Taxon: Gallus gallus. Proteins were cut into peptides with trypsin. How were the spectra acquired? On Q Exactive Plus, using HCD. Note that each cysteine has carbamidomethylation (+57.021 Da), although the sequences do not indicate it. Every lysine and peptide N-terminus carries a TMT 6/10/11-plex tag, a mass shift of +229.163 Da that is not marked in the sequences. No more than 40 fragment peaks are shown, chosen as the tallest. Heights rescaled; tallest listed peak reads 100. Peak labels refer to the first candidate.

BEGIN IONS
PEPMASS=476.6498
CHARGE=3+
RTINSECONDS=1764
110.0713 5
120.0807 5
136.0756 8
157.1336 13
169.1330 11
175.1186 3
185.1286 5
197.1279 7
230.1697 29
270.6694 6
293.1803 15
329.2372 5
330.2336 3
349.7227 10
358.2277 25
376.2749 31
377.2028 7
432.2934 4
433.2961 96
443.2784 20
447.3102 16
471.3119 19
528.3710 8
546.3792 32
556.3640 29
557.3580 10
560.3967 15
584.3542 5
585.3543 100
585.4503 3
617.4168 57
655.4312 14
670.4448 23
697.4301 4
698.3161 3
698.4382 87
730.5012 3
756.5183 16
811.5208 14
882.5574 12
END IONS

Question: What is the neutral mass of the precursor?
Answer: A neutral mass of 1426.928 Da follows from (m/z − 1.00728) × 3.

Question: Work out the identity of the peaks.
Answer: 157.13: int. IA-CO, 185.13: int. IA, 230.17: tag ion, 330.23: a1, 358.23: b1, 376.27: y1, 433.30: y2, 471.31: b2, 528.37: y3-H2O, 546.38: y3, 557.36: a3, 585.35: b3, 617.42: y4, 670.44: a4, 698.44: b4, 730.50: y5, 811.52: b5, 882.56: b6

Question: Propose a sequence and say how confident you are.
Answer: QLNLIALGK (0.99)

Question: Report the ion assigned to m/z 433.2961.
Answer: m/z: 433.2961 | Ion: y2 | Description: the last 2 residues (GK), charge 1+

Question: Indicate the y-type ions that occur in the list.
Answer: y1, y2, y3, y4 and y5.

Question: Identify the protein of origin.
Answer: DNA topoisomerase (TOP3B, A0A8V1A153), residues 569 to 577.